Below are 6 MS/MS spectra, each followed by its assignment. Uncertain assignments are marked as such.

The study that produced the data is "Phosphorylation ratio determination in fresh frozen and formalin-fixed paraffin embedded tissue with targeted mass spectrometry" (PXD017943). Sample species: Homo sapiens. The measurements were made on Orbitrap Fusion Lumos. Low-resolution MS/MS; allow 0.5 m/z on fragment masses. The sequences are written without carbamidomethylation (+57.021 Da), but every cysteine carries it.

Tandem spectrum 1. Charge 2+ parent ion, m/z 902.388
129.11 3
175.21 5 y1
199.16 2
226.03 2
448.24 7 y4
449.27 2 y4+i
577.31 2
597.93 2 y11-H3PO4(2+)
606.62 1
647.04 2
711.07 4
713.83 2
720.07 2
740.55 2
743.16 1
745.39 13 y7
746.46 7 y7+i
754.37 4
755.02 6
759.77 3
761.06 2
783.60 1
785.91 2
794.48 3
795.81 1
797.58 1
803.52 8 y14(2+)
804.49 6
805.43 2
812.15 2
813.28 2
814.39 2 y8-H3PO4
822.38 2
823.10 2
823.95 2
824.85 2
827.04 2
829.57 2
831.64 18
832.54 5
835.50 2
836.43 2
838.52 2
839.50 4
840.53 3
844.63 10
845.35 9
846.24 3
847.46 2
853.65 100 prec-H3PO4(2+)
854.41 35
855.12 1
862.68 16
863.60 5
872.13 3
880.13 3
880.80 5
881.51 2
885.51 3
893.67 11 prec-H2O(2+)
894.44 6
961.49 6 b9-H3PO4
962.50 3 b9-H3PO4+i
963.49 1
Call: TPSPESHRS(ph)PAEGSER [65%]; TPSPES(ph)HRSPAEGSER [20%]; TPS(ph)PESHRSPAEGSER [15%]

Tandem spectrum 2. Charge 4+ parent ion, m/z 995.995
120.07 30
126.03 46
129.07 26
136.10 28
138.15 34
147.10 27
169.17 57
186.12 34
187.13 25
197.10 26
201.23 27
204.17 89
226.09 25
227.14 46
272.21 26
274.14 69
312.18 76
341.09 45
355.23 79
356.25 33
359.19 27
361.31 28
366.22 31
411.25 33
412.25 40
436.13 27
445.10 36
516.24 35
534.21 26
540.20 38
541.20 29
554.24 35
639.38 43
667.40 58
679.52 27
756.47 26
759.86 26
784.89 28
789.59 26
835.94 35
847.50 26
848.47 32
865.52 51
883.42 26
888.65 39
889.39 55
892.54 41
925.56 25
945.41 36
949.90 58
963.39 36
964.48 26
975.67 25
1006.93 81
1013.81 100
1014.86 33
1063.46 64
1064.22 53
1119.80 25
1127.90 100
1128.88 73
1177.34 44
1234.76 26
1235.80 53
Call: unassigned

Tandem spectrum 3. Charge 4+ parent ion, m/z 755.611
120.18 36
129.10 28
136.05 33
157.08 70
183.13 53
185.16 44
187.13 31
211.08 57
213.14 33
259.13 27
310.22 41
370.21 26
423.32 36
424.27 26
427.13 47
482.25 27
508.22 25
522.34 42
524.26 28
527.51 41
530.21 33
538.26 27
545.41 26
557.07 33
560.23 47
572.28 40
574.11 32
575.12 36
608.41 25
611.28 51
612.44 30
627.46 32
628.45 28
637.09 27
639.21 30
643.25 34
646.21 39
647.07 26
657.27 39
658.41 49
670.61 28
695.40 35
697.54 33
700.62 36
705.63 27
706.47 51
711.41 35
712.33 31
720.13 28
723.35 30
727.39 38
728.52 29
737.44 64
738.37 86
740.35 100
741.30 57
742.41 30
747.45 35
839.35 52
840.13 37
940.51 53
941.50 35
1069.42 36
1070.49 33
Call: not identified

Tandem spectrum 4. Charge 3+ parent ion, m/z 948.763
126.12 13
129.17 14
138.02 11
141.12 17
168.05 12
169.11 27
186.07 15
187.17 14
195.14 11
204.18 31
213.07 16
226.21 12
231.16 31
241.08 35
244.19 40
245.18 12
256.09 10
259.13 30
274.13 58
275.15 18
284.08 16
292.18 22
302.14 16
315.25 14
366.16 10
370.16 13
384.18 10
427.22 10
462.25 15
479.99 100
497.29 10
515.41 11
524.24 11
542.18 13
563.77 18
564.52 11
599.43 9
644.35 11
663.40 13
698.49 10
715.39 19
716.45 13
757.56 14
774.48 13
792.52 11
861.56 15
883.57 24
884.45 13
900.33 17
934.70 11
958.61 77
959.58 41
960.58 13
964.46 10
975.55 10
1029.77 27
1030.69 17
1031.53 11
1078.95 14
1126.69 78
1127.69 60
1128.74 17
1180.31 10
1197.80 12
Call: no reliable match

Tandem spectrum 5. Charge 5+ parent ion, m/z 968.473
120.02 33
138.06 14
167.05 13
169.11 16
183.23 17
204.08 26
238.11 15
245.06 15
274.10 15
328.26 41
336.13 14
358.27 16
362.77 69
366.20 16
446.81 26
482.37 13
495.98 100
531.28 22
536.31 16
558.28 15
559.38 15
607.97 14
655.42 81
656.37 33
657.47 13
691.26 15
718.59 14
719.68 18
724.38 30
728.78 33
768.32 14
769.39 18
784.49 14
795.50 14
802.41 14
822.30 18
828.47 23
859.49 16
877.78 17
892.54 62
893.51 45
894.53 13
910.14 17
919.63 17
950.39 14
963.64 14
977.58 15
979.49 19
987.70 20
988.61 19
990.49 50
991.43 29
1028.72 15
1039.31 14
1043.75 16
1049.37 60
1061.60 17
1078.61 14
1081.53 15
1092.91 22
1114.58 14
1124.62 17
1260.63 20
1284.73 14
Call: not identified

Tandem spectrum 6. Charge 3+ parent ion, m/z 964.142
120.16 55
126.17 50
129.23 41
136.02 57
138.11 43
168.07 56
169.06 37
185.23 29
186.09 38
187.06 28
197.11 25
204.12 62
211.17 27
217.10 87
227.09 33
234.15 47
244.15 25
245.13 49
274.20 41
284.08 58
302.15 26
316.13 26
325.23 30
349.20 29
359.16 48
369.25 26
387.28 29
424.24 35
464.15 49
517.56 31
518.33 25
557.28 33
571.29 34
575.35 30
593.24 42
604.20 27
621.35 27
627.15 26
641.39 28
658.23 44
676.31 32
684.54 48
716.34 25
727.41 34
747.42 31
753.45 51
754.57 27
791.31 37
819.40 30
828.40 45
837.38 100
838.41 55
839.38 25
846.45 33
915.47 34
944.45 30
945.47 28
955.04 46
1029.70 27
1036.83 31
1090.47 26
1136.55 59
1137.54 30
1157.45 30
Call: unknown